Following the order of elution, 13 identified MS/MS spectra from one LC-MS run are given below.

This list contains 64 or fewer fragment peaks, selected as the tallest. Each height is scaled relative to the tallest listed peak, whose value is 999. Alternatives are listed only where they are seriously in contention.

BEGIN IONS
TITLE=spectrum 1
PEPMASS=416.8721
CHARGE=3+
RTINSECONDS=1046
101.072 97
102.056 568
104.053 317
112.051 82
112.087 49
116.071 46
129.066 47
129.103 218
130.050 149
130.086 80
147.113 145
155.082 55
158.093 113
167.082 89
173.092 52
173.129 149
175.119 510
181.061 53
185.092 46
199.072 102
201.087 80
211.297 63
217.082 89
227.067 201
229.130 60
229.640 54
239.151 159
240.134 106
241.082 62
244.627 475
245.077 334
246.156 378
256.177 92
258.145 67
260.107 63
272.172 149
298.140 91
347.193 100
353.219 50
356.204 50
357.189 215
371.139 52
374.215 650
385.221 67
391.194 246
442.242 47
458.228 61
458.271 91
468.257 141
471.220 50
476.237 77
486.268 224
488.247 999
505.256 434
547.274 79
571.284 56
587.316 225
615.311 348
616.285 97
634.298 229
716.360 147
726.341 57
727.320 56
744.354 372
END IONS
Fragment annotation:
ion	m/z
y1	175.119
y2	246.156
y3	374.215
y4	505.256
y5	634.298
b2	256.177
b3	385.221
b4	486.268
b5	615.311
b6	744.354
y1-NH3	158.093
y2-NH3	229.130
y3-H2O	356.204
y3-NH3	357.189
y5-H2O	616.285
b2-NH3	239.151
b4-H2O	468.257
b6-H2O	726.341
b6-NH3	727.320
a4	458.271
a5	587.316
a6	716.360
internal MQ	260.107
Imm-Q	101.072
Imm-E	102.056
Imm-M	104.053
Imm-R-NH3	112.087
Shortlist: {"VRETEEMQAR": "99%"}
Bonds covered: 8 of 9 | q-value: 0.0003

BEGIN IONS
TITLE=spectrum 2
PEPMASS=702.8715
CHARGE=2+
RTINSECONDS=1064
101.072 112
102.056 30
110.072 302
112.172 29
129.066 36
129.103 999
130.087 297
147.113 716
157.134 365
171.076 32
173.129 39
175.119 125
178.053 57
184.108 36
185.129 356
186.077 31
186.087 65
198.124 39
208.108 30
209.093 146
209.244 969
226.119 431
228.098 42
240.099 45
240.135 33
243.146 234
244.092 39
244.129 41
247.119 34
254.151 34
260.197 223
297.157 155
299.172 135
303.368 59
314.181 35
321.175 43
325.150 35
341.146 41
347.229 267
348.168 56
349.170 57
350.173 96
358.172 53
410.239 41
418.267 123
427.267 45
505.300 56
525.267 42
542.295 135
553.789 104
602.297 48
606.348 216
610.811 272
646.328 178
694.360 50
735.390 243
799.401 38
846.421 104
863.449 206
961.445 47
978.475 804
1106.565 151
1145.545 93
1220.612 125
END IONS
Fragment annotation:
ion	m/z
y1	147.113
y2	260.197
y3	347.229
y4	418.267
y5	505.300
y6	606.348
y7	735.390
y8	863.449
y9	978.475
y10	1106.565
y10++	553.789
y11	1220.612
y11++	610.811
y12++	646.328
b2	185.129
b3	299.172
b4	427.267
b5	542.295
b7	799.401
b11	1145.545
y1-H2O	129.103
y1-NH3	130.087
y8-NH3	846.421
y9-NH3	961.445
y11-NH3++	602.297
b4-NH3	410.239
b5-NH3	525.267
a2	157.134
precursor-NH3++	694.360
internal AN	186.087
internal NK	243.146
internal DQ	244.092
internal KD	244.129
internal ANK	314.181
internal NKD	358.172
Imm-Q	101.072
Imm-E	102.056
Shortlist: {"LANKDQETSASIK": "99%"}
Bonds covered: 12 of 12 | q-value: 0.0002

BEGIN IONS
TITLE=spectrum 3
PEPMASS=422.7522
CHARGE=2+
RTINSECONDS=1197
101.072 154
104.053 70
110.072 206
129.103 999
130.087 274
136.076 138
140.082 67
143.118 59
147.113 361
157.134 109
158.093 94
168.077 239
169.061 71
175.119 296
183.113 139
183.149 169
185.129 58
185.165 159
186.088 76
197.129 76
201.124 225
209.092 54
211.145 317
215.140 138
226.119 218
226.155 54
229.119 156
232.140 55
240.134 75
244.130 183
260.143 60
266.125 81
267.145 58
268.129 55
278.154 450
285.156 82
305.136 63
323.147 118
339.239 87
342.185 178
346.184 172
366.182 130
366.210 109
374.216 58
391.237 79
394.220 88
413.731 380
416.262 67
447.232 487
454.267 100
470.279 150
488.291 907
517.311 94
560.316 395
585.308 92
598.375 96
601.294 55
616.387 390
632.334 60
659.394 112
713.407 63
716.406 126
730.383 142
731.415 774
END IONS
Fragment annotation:
ion	m/z
y1	147.113
y2	278.154
y3	391.237
y4	488.291
y5	616.387
y6	731.415
y6++	366.210
b2	229.119
b4	454.267
y1-H2O	129.103
y1-NH3	130.087
y2-H2O	260.143
y4-H2O	470.279
y6-H2O	713.407
a2	201.124
internal KPI	339.239
internal PIM	342.185
Imm-M	104.053
Shortlist: {"IDKPIMK": "99%"}
Bonds covered: 6 of 6 | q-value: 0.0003

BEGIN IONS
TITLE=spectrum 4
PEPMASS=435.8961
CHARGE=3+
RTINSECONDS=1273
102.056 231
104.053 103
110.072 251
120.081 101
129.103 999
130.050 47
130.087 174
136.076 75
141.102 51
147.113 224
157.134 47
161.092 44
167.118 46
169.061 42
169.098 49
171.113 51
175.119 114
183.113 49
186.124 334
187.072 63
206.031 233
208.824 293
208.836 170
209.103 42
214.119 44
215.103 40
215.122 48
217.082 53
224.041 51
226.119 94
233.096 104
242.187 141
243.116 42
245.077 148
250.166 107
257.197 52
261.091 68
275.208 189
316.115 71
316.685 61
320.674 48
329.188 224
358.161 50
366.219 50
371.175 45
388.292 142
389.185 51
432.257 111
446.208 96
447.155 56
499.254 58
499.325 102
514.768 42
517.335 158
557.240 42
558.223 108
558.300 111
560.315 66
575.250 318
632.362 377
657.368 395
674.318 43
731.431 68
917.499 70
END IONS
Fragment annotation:
ion	m/z
y1	147.113
y2	275.208
y3	388.292
y4	517.335
y5	632.362
y5++	316.685
y6	731.431
y6++	366.219
y8	917.499
b3	389.185
b4	446.208
b5	575.250
b6	674.318
y1-H2O	129.103
y1-NH3	130.087
y2-H2O	257.197
y4-H2O	499.325
y4-H2O++	250.166
y9-H2O++	514.768
b2-NH3	243.116
b3-H2O	371.175
b5-H2O	557.240
b5-NH3	558.223
internal EGE	316.115
internal DEL	358.161
internal MEGE	447.155
Imm-E	102.056
Imm-M	104.053
Shortlist: {"KMEGEVDELKK": "99%"}
Bonds covered: 8 of 10 | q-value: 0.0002

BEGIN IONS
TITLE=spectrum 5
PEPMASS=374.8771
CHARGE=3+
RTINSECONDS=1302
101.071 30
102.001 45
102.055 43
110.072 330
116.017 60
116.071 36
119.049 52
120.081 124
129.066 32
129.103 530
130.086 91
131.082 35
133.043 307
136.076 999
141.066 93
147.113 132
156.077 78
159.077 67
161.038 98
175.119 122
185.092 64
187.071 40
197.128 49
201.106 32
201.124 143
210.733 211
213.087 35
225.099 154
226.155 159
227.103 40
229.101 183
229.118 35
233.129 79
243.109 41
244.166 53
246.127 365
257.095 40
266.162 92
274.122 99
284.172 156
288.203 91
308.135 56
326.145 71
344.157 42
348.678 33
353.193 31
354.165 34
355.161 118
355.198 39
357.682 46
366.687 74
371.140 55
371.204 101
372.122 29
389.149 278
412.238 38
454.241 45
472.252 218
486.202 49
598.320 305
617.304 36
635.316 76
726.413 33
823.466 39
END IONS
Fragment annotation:
ion	m/z
y1	147.113
y2	244.166
y5	598.320
y6	726.413
y7	823.466
y7++	412.238
b2	187.071
y1-H2O	129.103
y1-NH3	130.086
y2-H2O	226.155
y3-NH3	355.198
a2	159.077
Imm-Q	101.071
Imm-E	102.055
Shortlist: {"ADIPKPEQPK": "90%"}
Bonds covered: 6 of 9 | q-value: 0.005

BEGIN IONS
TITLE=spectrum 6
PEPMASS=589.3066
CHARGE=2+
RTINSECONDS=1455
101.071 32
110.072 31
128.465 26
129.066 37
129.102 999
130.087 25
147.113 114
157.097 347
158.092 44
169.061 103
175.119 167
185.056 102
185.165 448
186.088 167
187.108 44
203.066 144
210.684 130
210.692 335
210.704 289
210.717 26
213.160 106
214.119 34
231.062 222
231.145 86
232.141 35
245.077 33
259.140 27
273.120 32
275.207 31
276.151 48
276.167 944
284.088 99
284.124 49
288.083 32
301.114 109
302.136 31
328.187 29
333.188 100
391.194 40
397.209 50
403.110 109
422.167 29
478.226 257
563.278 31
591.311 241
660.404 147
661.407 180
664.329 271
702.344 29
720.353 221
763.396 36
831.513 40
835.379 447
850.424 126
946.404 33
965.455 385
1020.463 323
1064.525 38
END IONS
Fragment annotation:
ion	m/z
y1	175.119
y2	232.141
y3	333.188
y5	563.278
y6	664.329
y7	763.396
y8	850.424
y9	965.455
y10	1064.525
b2	213.160
b3	328.187
y1-NH3	158.092
b4-H2O	397.209
a2	185.165
internal VDS-H2O	284.124
internal VDS	302.136
Shortlist: {"IVDSVTTETGR": "99%"}
Bonds covered: 9 of 10 | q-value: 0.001
Looks chimeric with: GVGQDELSDTR (2+, m/z 588.78): b2 157.097, b3 214.119, y2 276.167, y3 391.194, y4 478.226, y5 591.311, y6 720.353, y7 835.379, y9 1020.463

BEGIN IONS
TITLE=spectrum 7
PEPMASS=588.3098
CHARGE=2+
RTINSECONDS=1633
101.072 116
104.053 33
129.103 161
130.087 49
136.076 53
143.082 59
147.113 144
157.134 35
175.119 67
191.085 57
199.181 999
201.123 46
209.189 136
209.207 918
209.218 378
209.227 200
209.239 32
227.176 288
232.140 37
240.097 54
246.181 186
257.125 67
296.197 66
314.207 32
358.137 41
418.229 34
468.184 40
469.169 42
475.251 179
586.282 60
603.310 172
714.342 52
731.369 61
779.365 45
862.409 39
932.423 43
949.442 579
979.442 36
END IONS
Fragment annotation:
ion	m/z
y1	147.113
y2	246.181
y4	418.229
y5	475.251
y6	603.310
y7	731.369
y8	862.409
y9	949.442
b2	227.176
b3	314.207
y1-H2O	129.103
y1-NH3	130.087
y6-NH3	586.282
y7-NH3	714.342
y9-NH3	932.423
b3-H2O	296.197
a2	199.181
internal IS	201.123
internal QQ	257.125
internal QGGD	358.137
Imm-Q	101.072
Imm-M	104.053
Shortlist: {"IISMQQGGDVK": "99%"}
Bonds covered: 8 of 10 | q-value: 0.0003

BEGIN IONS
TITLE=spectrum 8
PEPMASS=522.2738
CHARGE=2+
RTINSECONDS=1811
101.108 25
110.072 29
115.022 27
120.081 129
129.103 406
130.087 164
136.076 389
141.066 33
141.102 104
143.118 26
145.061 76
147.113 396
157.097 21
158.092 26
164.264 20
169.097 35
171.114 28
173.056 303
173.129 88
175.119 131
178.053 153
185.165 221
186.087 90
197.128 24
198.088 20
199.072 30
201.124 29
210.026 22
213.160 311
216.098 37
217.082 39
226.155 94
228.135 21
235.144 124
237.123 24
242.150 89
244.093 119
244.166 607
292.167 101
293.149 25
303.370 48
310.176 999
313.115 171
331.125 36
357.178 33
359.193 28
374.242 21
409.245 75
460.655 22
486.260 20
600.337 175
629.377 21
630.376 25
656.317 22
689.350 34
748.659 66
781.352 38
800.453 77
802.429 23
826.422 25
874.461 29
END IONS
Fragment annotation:
ion	m/z
y1	147.113
y2	244.166
y3	359.193
y6	600.337
y8	800.453
b2	173.056
b3	244.093
b4	331.125
y1-H2O	129.103
y1-NH3	130.087
y2-H2O	226.155
b4-H2O	313.115
a2	145.061
a3	216.098
internal IGA	242.150
internal GAID	357.178
Imm-K	101.108
Shortlist: {"DGASIGAIDPK": "99%"}
Bonds covered: 7 of 10 | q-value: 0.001

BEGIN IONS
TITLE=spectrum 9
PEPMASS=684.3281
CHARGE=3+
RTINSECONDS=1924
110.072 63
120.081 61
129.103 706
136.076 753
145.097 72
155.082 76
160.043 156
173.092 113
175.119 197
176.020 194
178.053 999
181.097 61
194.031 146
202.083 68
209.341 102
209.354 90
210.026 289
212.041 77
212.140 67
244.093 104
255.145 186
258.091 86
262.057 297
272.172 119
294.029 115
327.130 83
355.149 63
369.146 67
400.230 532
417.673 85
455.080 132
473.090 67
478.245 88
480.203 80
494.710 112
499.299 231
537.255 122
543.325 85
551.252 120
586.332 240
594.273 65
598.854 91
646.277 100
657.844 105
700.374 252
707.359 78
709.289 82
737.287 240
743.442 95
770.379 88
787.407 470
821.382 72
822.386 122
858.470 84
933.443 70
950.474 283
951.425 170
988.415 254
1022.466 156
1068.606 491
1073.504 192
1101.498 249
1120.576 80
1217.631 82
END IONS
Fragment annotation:
ion	m/z
y1	175.119
y2	272.172
y4	400.230
y5	499.299
y6	586.332
y7	700.374
y8	787.407
y9	950.474
y11	1120.576
y12	1217.631
y13++	657.844
b3	480.203
b5	737.287
b5++	369.146
b6++	417.673
b8	988.415
b8++	494.710
b9	1101.498
b9++	551.252
y2-NH3	255.145
y8-NH3	770.379
y9-NH3	933.443
a5	709.289
a9	1073.504
internal PG	155.082
internal SN	202.083
internal PC[+57.0215]	258.091
Imm-Y	136.076
Shortlist: {"YC[+57.0215]RPC[+57.0215]PPGLYSNSVGAPR": "99%"}
Bonds covered: 13 of 17 | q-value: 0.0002

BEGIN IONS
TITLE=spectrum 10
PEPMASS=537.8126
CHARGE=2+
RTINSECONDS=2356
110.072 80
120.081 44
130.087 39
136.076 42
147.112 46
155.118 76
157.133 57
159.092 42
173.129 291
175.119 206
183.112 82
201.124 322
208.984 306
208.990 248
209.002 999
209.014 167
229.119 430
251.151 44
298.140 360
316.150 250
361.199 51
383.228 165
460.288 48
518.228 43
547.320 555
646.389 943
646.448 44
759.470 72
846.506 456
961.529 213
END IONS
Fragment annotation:
ion	m/z
y1	175.119
y4	460.288
y5	547.320
y6	646.389
y7	759.470
y8	846.506
y9	961.529
b2	229.119
b3	316.150
b3-H2O	298.140
a2	201.124
Shortlist: {"LDSIVSSVVR": "99%"}
Bonds covered: 7 of 9 | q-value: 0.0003

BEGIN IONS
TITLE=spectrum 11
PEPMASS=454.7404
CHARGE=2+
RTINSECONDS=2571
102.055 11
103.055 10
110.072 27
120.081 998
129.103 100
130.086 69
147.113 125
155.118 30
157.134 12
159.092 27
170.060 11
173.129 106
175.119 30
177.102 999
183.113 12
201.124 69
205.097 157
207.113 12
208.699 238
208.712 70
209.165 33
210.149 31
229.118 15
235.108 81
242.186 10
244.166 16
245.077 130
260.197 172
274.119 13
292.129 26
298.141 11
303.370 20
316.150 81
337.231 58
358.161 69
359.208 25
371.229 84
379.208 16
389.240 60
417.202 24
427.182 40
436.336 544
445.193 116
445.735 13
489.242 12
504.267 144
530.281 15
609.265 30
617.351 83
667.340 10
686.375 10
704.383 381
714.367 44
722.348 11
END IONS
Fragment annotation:
ion	m/z
y1	147.113
y2	260.197
y3	389.240
y4	504.267
y5	617.351
y6	704.383
b2	205.097
b3	292.129
y1-H2O	129.103
y1-NH3	130.086
y2-H2O	242.186
y3-H2O	371.229
y6-H2O	686.375
b3-H2O	274.119
a2	177.102
precursor-H2O++	445.735
internal SL-CO	173.129
internal SL-H2O	183.113
internal SL	201.124
internal FS-CO	207.113
internal LD	229.118
internal FS	235.108
internal DE	245.077
internal SLD-H2O	298.141
internal SLD	316.150
internal LDE	358.161
internal SLDE	445.193
Imm-E	102.055
Imm-F	120.081
Shortlist: {"GFSLDELK": "99%"}
Bonds covered: 6 of 7 | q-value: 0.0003

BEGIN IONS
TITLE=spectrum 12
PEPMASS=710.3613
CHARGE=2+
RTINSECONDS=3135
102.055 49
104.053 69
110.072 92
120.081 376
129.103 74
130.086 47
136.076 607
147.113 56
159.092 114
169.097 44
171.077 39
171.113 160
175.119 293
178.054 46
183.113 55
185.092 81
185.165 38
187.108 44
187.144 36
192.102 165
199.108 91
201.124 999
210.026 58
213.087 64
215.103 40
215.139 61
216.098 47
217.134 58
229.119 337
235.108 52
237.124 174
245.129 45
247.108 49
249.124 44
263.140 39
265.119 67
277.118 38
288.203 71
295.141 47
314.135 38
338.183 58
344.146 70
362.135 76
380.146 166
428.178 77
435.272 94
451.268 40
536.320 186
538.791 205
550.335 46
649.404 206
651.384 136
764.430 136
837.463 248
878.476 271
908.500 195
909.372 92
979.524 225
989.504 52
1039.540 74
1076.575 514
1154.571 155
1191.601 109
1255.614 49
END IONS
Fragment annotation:
ion	m/z
y1	175.119
y2	288.203
y3	435.272
y4	536.320
y5	649.404
y6	764.430
y7	878.476
y8	979.524
y9	1076.575
y9++	538.791
y10	1191.601
b2	229.119
b3	344.146
a2	201.124
internal PT-CO	171.113
internal DP-CO	185.092
internal LT-CO	187.144
internal PT	199.108
internal DP	213.087
internal LT	215.139
internal TN	216.098
internal TF	249.124
internal DPT	314.135
internal DPTN	428.178
Imm-F	120.081
Shortlist: {"DLDPTNDLTFLR": "99%"}
Bonds covered: 10 of 11 | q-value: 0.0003

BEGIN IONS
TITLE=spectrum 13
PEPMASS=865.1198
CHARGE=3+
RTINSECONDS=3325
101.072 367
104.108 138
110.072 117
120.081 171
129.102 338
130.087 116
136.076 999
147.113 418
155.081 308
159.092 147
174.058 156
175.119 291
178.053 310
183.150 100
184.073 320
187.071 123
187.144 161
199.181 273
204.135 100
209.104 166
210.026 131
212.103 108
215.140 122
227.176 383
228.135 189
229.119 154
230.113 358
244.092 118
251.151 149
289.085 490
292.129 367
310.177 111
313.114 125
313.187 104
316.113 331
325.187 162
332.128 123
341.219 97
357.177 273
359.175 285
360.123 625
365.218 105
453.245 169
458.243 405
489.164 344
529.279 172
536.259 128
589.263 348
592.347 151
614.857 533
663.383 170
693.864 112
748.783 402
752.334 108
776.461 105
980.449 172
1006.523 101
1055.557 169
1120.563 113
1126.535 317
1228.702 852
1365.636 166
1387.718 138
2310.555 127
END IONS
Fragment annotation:
ion	m/z
y1	147.113
y2	204.135
y6	592.347
y7	663.383
y8	776.461
y13	1228.702
y13++	614.857
b2	209.104
b5	536.259
b7	752.334
b9	980.449
b13	1365.636
y1-H2O	129.102
y1-NH3	130.087
b11-H2O++	589.263
internal GAV	228.135
internal QLA	313.187
internal AVPG	325.187
internal VQL	341.219
internal LDQ	357.177
internal PGAVQ	453.245
Imm-Q	101.072
Imm-H	110.072
Imm-F	120.081
Shortlist: {"AHAQQSELDQSAVPGAVQLAGFLAGK": "90%"}
Bonds covered: 10 of 25 | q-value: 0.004

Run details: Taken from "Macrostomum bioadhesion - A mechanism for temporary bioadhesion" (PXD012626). This sample is of Macrostomum lignano origin. The sample: strain: DV1; material: tail tissue; extract: deglycosylated. For digestion, trypsin was used. Spectra from Q Exactive, fragmentation method HCD.